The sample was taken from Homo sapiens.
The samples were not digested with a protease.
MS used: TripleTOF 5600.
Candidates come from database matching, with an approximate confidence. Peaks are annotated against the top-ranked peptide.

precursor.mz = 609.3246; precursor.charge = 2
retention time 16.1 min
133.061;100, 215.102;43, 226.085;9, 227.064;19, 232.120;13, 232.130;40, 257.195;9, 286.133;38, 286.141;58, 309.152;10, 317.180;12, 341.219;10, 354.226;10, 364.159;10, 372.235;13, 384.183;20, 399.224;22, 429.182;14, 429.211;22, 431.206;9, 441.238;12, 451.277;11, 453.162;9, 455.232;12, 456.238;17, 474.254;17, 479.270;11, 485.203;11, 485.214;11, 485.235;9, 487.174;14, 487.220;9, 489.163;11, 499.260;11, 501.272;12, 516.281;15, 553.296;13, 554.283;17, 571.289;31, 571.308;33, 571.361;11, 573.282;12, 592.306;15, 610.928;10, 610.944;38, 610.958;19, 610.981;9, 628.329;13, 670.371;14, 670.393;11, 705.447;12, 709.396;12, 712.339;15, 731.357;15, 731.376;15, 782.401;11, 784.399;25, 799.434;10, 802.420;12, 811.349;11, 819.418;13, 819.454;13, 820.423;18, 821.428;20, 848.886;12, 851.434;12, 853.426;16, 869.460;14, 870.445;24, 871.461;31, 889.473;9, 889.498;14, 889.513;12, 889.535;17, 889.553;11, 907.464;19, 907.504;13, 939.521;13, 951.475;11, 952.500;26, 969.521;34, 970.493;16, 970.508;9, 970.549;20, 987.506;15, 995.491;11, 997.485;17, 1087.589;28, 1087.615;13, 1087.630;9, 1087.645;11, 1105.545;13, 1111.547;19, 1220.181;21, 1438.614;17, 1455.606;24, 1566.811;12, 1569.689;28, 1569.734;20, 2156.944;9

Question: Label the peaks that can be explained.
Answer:
133.06,y1
215.10,b2
232.13,y2
286.14,b3
399.22,b4
553.30,b6-H2O
571.31,b6
573.28,y6-NH3
628.33,b7
782.40,b9-H2O
819.42,y9

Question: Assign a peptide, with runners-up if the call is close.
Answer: VDAITAGTASVVN
Reliability: confident, 99%
Not ruled out: none

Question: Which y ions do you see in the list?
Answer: y1, y2 and y9.

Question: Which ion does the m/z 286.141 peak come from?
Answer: The ion b3 accounts for m/z 286.141: the first 3 residues (VDA), charge 1+.